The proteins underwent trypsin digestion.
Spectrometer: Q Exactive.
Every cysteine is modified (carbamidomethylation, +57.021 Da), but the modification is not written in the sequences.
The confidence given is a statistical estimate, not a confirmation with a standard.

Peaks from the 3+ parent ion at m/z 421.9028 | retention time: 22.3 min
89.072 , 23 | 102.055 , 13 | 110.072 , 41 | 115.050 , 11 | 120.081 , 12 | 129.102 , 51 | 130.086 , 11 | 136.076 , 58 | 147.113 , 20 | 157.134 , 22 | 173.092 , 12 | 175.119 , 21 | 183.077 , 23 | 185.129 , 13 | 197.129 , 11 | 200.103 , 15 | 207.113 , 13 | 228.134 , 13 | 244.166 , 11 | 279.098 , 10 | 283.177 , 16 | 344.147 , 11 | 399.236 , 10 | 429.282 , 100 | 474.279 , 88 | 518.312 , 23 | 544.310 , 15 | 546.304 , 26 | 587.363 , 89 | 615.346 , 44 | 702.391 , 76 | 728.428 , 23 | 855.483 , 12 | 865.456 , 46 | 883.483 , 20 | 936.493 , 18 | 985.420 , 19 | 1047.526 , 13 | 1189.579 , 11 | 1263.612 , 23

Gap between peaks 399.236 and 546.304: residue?
Observed difference: 147.068. Matching residue: phenylalanine (F). Residue mass: 147.068.

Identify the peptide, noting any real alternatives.
IREFLSHHPK
P(correct): 0.99

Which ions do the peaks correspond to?
147.11 = y(1)+ +K, 244.17 = y(2)+ +P, 399.24 = b(3)+ +IRE, 546.30 = b(4)+ +F, 883.48 = b(7)+ +LSH, 129.10 = y(1)-H2O+, 130.09 = y(1)-NH3+, 518.31 = a(4)+, 855.48 = a(7)+, 102.06 = imm(E), 110.07 = imm(H), 120.08 = imm(F)
Probable second peptide in the scan: AQEAYDIGNKR/3 at m/z 422.22, with 175.12 = y(1)+, 200.10 = b(2)+, 474.28 = y(4)+, 587.36 = y(5)+, 702.39 = y(6)+, 865.46 = y(7)+, 936.49 = y(8)+